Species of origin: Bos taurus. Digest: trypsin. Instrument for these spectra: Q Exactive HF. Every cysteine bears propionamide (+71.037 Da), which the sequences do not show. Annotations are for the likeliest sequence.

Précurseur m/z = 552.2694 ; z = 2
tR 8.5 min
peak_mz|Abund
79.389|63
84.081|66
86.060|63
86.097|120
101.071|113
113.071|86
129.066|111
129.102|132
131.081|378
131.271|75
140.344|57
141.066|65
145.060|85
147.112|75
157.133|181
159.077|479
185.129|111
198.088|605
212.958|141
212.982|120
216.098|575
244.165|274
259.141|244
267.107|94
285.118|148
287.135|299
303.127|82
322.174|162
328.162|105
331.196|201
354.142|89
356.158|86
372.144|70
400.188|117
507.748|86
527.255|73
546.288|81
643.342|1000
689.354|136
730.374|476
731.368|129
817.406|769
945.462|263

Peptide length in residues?
It contains 11 residues.

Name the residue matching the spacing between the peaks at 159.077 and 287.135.
Between the peaks lies a gap of 128.058, matching glutamine (Q), for which the residue mass is 128.059.

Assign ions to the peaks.
84.081 -> Imm-K-NH3, 86.097 -> Imm-L/I, 101.071 -> Imm-Q, 129.102 -> y1-H2O, 131.081 -> a2, 141.066 -> b2-H2O, 145.060 -> internal-SG, 147.112 -> y1, 159.077 -> b2, 198.088 -> internal-QS-H2O, 216.098 -> internal-QS, 244.165 -> y2, 259.141 -> a3, 287.135 -> b3, 356.158 -> b4-H2O, 730.374 -> y7, 817.406 -> y8, 945.462 -> y9

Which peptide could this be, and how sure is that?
{"SAQSGISDNPK": "99%"}

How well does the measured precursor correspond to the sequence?
Taking 552.2700 as the calculated m/z, the error equals -1.1 ppm.

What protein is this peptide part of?
Uncharacterized protein (G3X886), residues 93 to 103.

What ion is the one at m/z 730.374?
m/z 730.374: y7, the last 7 residues (GISDNPK), charge 1+.